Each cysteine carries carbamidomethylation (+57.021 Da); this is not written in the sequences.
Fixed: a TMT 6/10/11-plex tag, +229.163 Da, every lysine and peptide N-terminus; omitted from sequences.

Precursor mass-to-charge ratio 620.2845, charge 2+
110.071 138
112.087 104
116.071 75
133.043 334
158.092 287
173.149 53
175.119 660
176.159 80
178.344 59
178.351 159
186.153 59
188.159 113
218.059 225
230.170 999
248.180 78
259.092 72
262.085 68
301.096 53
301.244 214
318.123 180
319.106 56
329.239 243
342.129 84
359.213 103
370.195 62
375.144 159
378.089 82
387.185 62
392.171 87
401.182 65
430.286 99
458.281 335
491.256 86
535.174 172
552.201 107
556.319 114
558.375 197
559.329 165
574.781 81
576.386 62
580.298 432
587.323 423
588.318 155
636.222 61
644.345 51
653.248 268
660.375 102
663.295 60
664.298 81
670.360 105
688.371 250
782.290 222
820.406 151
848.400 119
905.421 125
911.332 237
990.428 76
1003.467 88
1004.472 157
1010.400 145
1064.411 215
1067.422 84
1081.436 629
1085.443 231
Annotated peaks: 112.09 = imm. R-NH3, 133.04 = imm. C(cam), 158.09 = y1-NH3, 175.12 = y1, 218.06 = int. CG, 230.17 = cleaved tag, 259.09 = int. EE, 262.09 = int. TC, 301.10 = int. TCG-H2O, 301.24 = a1, 318.12 = y2-NH3, 319.11 = int. TCG, 329.24 = b1, 375.14 = y3-NH3, 378.09 = int. CGC, 392.17 = y3, 430.29 = a2, 458.28 = b2, 535.17 = y4-NH3, 552.20 = y4, 559.33 = a3, 587.32 = b3, 636.22 = y5-NH3, 653.25 = y5, 660.38 = a4, 670.36 = b4-H2O, 688.37 = b4, 782.29 = y6, 820.41 = a5, 848.40 = b5, 905.42 = b6, 911.33 = y7
What it could be:
  VEETCGCR (99%)
Chemical formula: C45[13C]4H83N14[15N]O18S2
Calculated mass: 1238.5586 Da
Precursor error: -3.4 ppm
Backbone bonds with an ion: 7 of 7
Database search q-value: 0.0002
Order not fixed by the main ion series: none

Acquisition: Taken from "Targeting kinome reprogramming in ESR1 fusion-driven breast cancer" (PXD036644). The study covers Homo sapiens and Mus musculus. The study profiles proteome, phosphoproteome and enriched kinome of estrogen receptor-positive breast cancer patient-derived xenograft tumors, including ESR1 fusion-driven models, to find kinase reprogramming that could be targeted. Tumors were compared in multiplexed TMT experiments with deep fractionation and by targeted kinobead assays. The sample: material: patient-derived xenograft tumor; clinical group: ER-positive breast cancer; fraction: 05. The peptides come from proteins digested with trypsin. The instrument was LTQ Orbitrap, and the fragmentation method was HCD.